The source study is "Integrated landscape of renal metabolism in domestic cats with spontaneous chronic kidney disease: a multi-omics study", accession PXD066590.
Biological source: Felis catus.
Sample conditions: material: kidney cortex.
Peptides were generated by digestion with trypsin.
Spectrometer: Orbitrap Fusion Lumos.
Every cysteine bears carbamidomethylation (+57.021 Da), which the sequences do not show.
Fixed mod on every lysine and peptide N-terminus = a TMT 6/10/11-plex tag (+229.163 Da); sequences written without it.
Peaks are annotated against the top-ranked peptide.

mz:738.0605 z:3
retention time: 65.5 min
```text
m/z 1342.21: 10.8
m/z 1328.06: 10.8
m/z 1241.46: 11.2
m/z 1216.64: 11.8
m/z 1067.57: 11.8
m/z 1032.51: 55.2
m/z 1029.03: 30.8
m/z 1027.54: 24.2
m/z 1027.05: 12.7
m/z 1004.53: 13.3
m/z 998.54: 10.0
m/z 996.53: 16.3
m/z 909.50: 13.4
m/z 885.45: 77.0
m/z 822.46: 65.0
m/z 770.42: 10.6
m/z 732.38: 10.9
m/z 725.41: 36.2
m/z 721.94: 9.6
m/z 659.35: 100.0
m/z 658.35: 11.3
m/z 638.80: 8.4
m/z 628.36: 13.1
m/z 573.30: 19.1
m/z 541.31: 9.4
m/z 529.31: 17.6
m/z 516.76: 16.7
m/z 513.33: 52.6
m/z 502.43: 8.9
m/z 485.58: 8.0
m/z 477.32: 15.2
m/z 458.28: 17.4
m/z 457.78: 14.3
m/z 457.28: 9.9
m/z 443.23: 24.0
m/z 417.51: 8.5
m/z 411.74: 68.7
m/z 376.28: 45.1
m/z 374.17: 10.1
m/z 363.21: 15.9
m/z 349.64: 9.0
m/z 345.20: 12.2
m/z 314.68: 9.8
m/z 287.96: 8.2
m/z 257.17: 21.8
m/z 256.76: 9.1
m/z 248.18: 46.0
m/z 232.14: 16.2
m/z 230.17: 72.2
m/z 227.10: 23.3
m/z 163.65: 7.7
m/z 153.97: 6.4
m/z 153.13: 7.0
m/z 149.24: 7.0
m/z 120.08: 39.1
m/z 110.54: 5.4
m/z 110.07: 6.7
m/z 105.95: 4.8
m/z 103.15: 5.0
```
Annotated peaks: 110.07: immonium H; 120.08: immonium F; 227.10: internal-PE; 230.17: whole tag; 257.17: y2++; 314.68: y3++; 363.21: y4++; 374.17: internal-PEF; 376.28: y1+; 411.74: y5++; 513.33: y2+; 628.36: y3+; 659.35: b5+; 725.41: y4+; 732.38: prec-NH3+++; 822.46: y5+; 885.45: b7+; 909.50: y6+; 996.53: y7+; 1004.53: a8+; 1032.51: b8+; 1067.57: y8+; 1216.64: b10+
Candidate: SSGPTPEFLASSPPDHK
Chance of being right: 0.99
Modified residues: only the fixed ones | Calculated mass: 2211.1577 Da | Precursor mass error: +0.9 ppm | Explained intensity: 63% | Organism: Felis catus | Observed mass: 2211.160 Da | Order not shown by the fragments: S1-T5, P6-E7